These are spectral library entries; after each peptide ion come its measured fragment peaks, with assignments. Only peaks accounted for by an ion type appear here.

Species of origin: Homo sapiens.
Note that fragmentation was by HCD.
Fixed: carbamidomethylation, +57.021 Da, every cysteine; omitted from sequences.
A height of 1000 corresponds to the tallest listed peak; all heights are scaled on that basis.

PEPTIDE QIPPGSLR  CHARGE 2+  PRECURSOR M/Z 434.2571
175.1197 36 (y_1)
214.1557 431 (a_2)
224.1400 98 (b_2-H2O)
225.1237 17 (b_2-NH3)
242.1504 79 (b_2)
265.1589 151 (y_5(2+))
313.6856 637 (y_6(2+))
425.2543 24 (p-H2O(2+))
432.2573 69 (y_4)
452.2523 12 (PPGSL internal)
512.2853 18 (y_5-NH3)
529.3113 433 (y_5)
608.3539 52 (y_6-H2O)
609.3425 66 (y_6-NH3)
626.3640 1000 (y_6)
Certainty: probable, 95%